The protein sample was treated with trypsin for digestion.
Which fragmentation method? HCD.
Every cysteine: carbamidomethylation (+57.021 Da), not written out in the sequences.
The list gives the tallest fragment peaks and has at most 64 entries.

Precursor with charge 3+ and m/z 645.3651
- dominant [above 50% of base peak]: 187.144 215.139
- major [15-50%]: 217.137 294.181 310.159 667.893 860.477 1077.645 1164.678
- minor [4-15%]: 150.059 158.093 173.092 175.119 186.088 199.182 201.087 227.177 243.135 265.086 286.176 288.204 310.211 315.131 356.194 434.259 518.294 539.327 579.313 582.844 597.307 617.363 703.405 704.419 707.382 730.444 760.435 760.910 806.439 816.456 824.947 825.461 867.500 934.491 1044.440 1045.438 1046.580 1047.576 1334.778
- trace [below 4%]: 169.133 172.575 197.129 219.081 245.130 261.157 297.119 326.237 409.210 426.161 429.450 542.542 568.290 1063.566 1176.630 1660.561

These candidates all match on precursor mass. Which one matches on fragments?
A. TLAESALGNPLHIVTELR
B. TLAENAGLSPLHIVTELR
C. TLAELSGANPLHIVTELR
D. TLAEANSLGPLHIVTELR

Select B (TLAENAGLSPLHIVTELR). Matched fragment ions of the b and y series: 14 for A, 19 for B, 14 for C and 16 for D.

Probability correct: 0.99
Identified fragments: 158.093 = y(1)-17; 173.092 = internal AE-28; 175.119 = y(1); 186.088 = internal NA; 187.144 = a(2); 197.129 = b(2)-18; 201.087 = internal AE; 215.139 = b(2); 243.135 = internal EL; 286.176 = b(3); 288.204 = y(2); 297.119 = internal AEN-18; 315.131 = internal AEN; 356.194 = internal NAGL; 434.259 = y(7)^2; 518.294 = y(4); 539.327 = y(9)^2; 582.844 = y(10)^2; 617.363 = y(5); 667.893 = y(12)^2; 703.405 = y(13)^2; 730.444 = y(6); 760.435 = y(14)^2; 816.456 = y(15)-17^2; 824.947 = y(15)^2; 860.477 = y(16)^2; 867.500 = y(7); 1077.645 = y(9); 1164.678 = y(10); 1334.778 = y(12)